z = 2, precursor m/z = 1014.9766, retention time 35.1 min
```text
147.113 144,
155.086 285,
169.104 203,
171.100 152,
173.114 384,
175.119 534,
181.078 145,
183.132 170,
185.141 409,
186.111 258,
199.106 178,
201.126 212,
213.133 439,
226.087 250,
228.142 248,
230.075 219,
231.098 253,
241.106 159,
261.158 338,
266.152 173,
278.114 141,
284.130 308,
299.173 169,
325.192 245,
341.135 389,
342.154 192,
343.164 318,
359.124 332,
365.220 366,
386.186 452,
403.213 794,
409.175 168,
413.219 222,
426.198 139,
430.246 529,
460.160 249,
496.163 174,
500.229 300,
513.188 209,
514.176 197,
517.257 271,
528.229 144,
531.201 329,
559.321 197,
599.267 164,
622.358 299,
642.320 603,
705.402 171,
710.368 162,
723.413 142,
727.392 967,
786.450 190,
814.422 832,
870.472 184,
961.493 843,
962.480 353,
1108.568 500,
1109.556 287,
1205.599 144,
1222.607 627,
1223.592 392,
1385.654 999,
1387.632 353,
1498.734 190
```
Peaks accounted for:
175.12 → y1 +R
403.21 → y3 +PM
517.26 → y4 +N
727.39 → y6 +PL
814.42 → y7 +S
961.49 → y8 +F
1108.57 → y9 +F
1222.61 → y10 +N
1385.65 → y11 +Y
1498.73 → y12 +I
531.20 → b5
386.19 → y3-NH3
500.23 → y4-NH3
710.37 → y6-NH3
513.19 → b5-H2O
514.18 → b5-NH3
231.10 → int TE
278.11 → int YN
343.16 → int NDI
Putative peptide: ATENDIYNFFSPLNPMR
Probability correct: 0.99
Modifications: none
Molecular formula: C91H133N23O28S
Calculated mass: 2027.9411 Da
Precursor mass error: -1.2 ppm
Bond coverage: 10 of 16
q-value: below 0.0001
Protein: Heterogeneous nuclear ribonucleoprotein H2 (Hnrnph2, P70333)
Position in protein: 300-316
Species: Mus musculus
Precursor neutral mass: 2027.939 Da

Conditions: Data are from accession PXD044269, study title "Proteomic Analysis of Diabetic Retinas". Material from Mus musculus was analysed. Conditions of this sample: strain: C57BL/6J; material: retina; extract: global proteome (no glycan enrichment). The peptides come from proteins digested with trypsin. Recorded on LTQ Orbitrap Velos.